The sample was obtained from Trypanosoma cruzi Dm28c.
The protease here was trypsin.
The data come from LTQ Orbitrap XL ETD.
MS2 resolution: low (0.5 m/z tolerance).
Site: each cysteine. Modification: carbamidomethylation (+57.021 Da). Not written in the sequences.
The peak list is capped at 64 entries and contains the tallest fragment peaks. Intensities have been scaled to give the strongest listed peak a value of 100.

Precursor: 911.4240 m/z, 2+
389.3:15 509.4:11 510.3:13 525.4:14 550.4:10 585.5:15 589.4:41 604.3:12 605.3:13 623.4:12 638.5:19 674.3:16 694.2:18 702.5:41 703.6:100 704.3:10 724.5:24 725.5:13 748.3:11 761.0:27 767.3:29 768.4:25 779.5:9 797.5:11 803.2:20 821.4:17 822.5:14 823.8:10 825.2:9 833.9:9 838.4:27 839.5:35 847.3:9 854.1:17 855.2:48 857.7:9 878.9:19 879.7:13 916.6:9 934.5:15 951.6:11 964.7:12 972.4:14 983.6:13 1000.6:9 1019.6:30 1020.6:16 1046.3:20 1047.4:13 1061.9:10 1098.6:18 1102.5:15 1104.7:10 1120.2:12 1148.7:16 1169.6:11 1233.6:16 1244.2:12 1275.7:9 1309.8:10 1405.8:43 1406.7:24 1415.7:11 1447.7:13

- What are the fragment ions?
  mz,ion
389.3,y3 +LEK
589.4,y5 +SI
702.5,y6 +I
1019.6,y8 +MW
510.3,y8^2
1148.7,y9 +E
1405.8,y11 +PC
703.6,y11^2
761.0,y12^2 +D
674.3,b6
803.2,b7 +E
934.5,b8 +M
1233.6,b10 +WI
1415.7,b12-H2O
1020.6,y8+i
1406.7,y11+i

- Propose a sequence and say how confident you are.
  SVDDPCEMWISILEK
How sure: 0.99

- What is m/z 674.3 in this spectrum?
  What appears at m/z 674.3 is b6, namely the first 6 residues (SVDDPC), charge 1+.

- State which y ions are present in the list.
  y3, y5, y6, y8, y9, y11 and y12.

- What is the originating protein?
  Calpain cysteine peptidase (TCDM_09422, V5BA05), residues 332 to 346.